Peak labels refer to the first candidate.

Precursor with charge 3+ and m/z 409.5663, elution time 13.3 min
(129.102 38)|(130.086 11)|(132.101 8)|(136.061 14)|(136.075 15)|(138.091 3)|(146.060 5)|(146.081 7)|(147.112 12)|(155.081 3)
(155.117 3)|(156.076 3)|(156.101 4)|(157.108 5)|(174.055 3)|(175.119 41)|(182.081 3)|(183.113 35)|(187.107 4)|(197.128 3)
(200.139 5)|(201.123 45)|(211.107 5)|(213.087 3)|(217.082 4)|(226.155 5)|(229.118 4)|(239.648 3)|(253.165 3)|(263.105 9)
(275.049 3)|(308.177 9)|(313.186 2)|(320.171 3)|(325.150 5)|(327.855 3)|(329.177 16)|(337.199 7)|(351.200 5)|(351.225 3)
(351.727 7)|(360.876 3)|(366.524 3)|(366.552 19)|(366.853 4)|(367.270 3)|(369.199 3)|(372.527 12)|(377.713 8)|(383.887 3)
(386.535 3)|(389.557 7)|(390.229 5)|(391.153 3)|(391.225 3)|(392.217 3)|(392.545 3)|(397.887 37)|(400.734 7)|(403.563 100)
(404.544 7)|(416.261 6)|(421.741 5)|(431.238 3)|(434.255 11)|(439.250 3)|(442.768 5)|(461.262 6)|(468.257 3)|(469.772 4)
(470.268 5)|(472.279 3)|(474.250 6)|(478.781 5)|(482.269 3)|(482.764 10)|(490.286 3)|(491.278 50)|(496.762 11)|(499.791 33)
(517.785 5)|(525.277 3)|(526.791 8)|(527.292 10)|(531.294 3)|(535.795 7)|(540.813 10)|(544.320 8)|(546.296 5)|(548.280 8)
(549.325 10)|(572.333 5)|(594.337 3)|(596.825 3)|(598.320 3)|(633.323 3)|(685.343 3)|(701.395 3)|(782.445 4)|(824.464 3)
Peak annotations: [(403.563, "prec-H2O 3+"), (491.278, "y(7)-NH3 2+"), (201.123, "a(2)"), (175.119, "y(1)"), (499.791, "y(7) 2+"), (366.552, "y(8) 3+"), (434.255, "y(6)-NH3 2+"), (540.813, "y(8)-NH3 2+"), (549.325, "y(8) 2+"), (527.292, "b(8) 2+ isotope"), (308.177, "y(4) 2+"), (526.791, "b(8) 2+"), (377.713, "y(5)-NH3 2+"), (461.262, "y(3)-NH3"), (157.108, "y(1)-H2O"), (211.107, "b(2)-H2O"), (325.150, "b(3)-H2O"), (517.785, "b(8)-H2O 2+"), (442.768, "y(6) 2+"), (229.118, "b(2)"), (594.337, "b(5)-H2O"), (239.648, "y(3) 2+"), (598.320, "y(4)-NH3")]
Peptide: EVNLRHFRR
Confidence in the match: high
Chemical formula: C53H87N21O13
Calculated monoisotopic mass: 1225.6792 Da
Intensity explained: 45%
Backbone bonds with an ion: 6 of 8
Organism: Homo sapiens
Residues whose order the peaks leave open: L4-R5, F7-R8
Probably mixed in: LRYDHQQRL/3 at m/z 410.22, with y(1) 132.101, y(3) 416.261, y(4) 544.320, b(4) 548.280, b(5) 685.343

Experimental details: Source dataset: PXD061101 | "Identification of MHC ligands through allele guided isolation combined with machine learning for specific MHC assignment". The sample is from Homo sapiens. Sample conditions: strain: LP-1; material: cell line MHC class I immunopeptides; extract: 20% acetonitrile C18 elution. The samples were not digested with a protease. The peptide ions were fragmented by HCD; the mass spectrometer was Q Exactive.